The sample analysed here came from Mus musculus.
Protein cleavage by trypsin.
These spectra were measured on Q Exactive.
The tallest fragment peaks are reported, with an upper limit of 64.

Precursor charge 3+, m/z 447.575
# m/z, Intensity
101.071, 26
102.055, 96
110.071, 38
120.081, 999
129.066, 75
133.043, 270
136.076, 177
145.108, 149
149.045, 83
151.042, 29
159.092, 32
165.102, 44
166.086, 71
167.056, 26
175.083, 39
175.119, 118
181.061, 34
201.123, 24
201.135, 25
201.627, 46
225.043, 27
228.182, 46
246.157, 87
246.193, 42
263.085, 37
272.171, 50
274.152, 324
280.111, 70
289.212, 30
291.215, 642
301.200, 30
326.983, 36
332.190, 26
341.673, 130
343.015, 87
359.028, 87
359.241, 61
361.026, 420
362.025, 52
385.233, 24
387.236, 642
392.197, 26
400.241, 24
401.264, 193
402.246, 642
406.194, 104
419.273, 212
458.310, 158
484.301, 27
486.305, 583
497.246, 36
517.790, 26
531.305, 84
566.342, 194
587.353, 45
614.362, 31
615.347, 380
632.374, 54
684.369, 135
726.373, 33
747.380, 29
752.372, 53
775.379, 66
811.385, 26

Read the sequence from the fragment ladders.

The precursor sits at m/z 447.575 with charge 3+, so the neutral mass is 1339.703 Da.

Take water plus a proton (19.018) as the start and read the y series from the C-terminus:
y1 291.215: +272.197 = K(+144.10)
y2 419.273: +128.058 = Q
y3 566.342: +147.069 = F
y4 726.373: +160.031 = C(+57.02)
Remaining mass between the last y ion and MH+: 614.34 = a gap of unknown composition

b ions: N-terminus first, starting mass one proton (1.007):
b1 274.152: +273.145 = E with the terminal +144.10
b2 387.236: +113.084 = L/I
b3 486.305: +99.069 = V
b4 615.347: +129.042 = E
b5 775.379: +160.032 = C(+57.02)
Subtract the last b ion from the whole peptide (MH+, less water): 547.32 = a gap of unknown composition

It matches [iTRAQ4plex]-ELVEC[Carbamidomethyl]FQK[iTRAQ4plex], which is 1339.705 Da by calculation. The masses do not tell L from I, so that choice is not read from the ladders.

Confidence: confident
Matched peaks:
- y1, 291.215
- y2, 419.273
- y3, 566.342
- y4, 726.373
- b1, 274.152
- b2, 387.236
- b3, 486.305
- b4, 615.347
- b5, 775.379
- y2-H2O, 401.264
- y2-NH3, 402.246
- y2-NH3(2+), 201.627
- a1, 246.157
- a2, 359.241
- a3, 458.310
- a4, 587.353
- a5, 747.380
- Imm-Q, 101.071
- Imm-E, 102.055
- Imm-F, 120.081
- Imm-C(cam), 133.043
- whole tag, 145.108